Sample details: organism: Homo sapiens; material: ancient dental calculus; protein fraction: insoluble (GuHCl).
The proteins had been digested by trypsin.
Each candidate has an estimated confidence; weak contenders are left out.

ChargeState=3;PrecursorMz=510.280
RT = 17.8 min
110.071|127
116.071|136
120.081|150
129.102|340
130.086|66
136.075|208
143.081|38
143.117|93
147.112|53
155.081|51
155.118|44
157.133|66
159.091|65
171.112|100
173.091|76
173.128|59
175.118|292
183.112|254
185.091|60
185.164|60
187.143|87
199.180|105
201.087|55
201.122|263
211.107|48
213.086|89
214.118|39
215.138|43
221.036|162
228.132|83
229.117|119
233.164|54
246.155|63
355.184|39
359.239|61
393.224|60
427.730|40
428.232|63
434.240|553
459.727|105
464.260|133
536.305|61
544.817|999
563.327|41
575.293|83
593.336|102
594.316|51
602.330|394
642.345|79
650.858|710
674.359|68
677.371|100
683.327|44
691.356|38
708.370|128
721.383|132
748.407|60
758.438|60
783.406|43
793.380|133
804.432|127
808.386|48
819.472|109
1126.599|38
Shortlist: {"LN(deam)PDKRPNSFLAR": "99%"}
Modifications: deamidation on N2 | Formula: C67H109N21O20 | Monoisotopic mass: 1527.8158 Da | Intensity explained: 51% | Cleavages seen: 9 of 12 | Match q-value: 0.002 | Neutral mass: 1527.818 Da | Order taken from the database: K5-R6, P7-N8, S9-F10
Assigned peaks:
544.817 y9++
650.858 y11++
434.240 y11+++
602.330 y10++
175.118 y1+
201.122 a2+
120.081 Imm-F
708.370 y12++
804.432 y7+
229.117 b2+
593.336 y5+
213.086 N(deam)P internal
246.155 y2+
359.239 y3+
536.305 y9-NH3++
185.091 N(deam)P-CO internal
211.107 b2-H2O+